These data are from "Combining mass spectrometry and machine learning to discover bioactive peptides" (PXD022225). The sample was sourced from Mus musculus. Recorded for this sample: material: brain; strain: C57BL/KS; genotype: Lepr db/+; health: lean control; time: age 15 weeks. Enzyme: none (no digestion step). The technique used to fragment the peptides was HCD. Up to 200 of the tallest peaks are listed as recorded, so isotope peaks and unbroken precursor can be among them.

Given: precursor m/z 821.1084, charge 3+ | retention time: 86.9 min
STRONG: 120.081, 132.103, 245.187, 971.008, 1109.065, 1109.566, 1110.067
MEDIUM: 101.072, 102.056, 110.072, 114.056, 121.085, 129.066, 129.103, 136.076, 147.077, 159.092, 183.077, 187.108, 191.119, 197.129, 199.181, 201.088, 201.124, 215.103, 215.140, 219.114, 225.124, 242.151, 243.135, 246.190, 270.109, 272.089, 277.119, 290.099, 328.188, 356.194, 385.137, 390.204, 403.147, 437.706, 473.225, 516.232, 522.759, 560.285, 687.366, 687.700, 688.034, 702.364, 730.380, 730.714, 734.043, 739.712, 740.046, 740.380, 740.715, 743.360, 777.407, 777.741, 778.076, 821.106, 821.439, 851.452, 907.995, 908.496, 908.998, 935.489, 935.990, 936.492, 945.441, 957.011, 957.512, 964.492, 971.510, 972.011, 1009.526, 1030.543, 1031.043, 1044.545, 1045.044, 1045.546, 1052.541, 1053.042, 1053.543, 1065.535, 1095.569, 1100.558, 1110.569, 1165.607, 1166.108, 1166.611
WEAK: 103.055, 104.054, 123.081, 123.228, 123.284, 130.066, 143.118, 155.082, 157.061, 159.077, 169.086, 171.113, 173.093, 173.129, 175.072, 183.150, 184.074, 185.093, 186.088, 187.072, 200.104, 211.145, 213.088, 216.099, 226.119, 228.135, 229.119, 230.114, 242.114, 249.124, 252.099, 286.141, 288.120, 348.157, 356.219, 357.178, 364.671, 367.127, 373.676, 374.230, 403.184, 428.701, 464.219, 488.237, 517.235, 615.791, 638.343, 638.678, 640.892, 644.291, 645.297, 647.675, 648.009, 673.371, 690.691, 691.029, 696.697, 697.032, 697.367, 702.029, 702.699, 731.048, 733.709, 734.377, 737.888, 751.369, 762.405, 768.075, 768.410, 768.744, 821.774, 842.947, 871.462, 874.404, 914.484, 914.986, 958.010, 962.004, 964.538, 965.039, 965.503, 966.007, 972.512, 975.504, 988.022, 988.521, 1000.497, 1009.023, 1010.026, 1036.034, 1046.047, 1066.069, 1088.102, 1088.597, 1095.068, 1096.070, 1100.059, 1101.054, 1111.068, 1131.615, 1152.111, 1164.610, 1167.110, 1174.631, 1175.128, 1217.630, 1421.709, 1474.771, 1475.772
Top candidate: (+42.01)-ASSDIQVKELEKRASGQAFELI
Match probability: 99%
Molecular formula: C107H177N29O37
Calculated mass: 2460.2860 Da
Mass error: +7.0 ppm
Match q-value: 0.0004
Protein match: Stathmin (Stmn1, P54227)
Position in protein: 2-23
Peak annotations:
120.081 immonium F
1109.566 b20++ isotope
245.187 y2
1109.065 b20++
1110.067 b20++ 2nd isotope
132.103 y1
971.008 b18++
102.056 immonium E
971.510 b18++ isotope
1045.044 b19++ isotope
114.056 b1
201.088 b2
403.147 b4
1044.545 b19++
1166.108 b21++ isotope
1110.569 b20++ 3rd isotope
290.099 internal-SSD
277.119 internal-FE
516.232 b5
215.140 internal-EL-CO
1165.607 b21++
972.011 b18++ 2nd isotope
243.135 internal-EL
272.089 internal-SSD-H2O
1045.546 b19++ 2nd isotope
270.109 b3-H2O
385.137 b4-H2O
1166.611 b21++ 2nd isotope
101.072 immonium Q
935.489 y9
246.190 y2 isotope
219.114 internal-AF
121.085 immonium F isotope
242.151 internal-IQ
821.439 prec+++ isotope
201.124 internal-DI-CO
183.077 b2-H2O
936.492 y9 isotope
1100.558 b20-NH3++
390.204 internal-FEL
147.077 internal-SS-CO
821.106 prec+++
225.124 internal-EL-H2O
191.119 internal-AF-CO
743.360 b7
972.512 b18++ 3rd isotope
249.124 internal-FE-CO
348.157 internal-AFE
357.178 internal-DIQ
821.774 prec+++ 2nd isotope
229.119 internal-DI
175.072 internal-SS
374.230 y3
488.237 a5
1101.054 b20-NH3++ isotope
842.947 b15++
1174.631 y21++
1046.047 b19++ 3rd isotope
173.093 a2
517.235 b5 isotope
1167.110 b21++ 3rd isotope
216.099 internal-ASG
1000.497 b9
356.219 y3-H2O
1036.034 b19-NH3++
186.088 internal-GQ
157.061 internal-SS-H2O
288.120 b3
644.291 b6
965.039 y17-H2O++ isotope
1100.059 b20-H2O++
403.184 internal-SSDI
159.077 internal-AS
1175.128 y21++ isotope
871.462 b8
200.104 internal-QA
962.004 b18-H2O++
228.135 internal-QV
964.538 y17-H2O++